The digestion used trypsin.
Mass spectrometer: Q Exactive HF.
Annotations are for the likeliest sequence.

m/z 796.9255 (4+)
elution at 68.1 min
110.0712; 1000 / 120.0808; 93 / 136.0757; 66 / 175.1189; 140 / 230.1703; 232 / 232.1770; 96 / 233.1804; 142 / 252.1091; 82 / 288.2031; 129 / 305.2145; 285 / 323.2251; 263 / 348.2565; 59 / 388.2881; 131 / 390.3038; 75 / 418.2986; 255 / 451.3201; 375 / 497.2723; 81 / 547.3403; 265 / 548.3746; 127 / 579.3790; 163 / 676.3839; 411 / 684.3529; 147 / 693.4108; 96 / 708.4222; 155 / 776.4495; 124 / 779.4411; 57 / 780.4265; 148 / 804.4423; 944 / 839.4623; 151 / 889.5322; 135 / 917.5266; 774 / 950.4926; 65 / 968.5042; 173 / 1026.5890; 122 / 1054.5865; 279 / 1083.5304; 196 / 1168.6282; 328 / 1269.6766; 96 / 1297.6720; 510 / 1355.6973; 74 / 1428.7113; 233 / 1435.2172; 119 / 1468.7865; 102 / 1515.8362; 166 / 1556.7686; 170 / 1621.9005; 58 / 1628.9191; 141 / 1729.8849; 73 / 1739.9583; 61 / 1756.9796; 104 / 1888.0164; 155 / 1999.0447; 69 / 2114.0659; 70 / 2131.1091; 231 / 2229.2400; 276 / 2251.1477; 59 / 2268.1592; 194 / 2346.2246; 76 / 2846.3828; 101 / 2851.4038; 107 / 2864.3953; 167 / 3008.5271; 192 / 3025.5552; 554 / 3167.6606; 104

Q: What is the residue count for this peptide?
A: 18 residues.

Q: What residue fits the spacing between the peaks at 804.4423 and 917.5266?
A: The distance between the peaks is 113.0843, which fits the residue mass of leucine or isoleucine (L/I), 113.0841.

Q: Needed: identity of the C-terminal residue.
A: Lysine (K)

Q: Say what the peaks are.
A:
451.3201	y1+ +K[TMTpro]
579.3790	y2+ +Q
708.4222	y3+ +E
839.4623	y4+ +M
968.5042	y5+ +E
1083.5304	y6+ +D
1515.8362	y7+ +K[TMTpro]
1628.9191	y8+ +L
1756.9796	y9+ +Q
1888.0164	y10+ +M
2131.1091	y12+ +NE
2268.1592	y13+ +H
418.2986	b1+ +[TMTpro]-L
547.3403	b2+ +E
676.3839	b3+ +E
804.4423	b4+ +Q
917.5266	b5+ +L
1054.5865	b6+ +H
1168.6282	b7+ +N
1297.6720	b8+ +E
1428.7113	b9+ +M
1556.7686	b10+ +Q
2346.2246	b14+
950.4926	y5-H2O+
1739.9583	y9-NH3+
1999.0447	y11-H2O+
2114.0659	y12-NH3+
2251.1477	y13-NH3+
390.3038	a1+
776.4495	a4+
889.5322	a5+
1026.5890	a6+
1269.6766	a8+
252.1091	int HN
110.0712	imm. H
305.2145	tag ion

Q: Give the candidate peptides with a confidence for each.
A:
1) [TMTpro]-LEEQLHNEMQLK[TMTpro]DEMEQK[TMTpro] | confident, 99%

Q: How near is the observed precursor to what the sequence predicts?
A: The expected m/z is 796.9254, making the error +0.1 ppm.

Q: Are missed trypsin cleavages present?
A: Yes; the enzyme missed 1, after K12.

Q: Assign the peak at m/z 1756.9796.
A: m/z 1756.9796 is labelled y9+, which refers to the last 9 residues (QLKDEMEQK), charge 1+.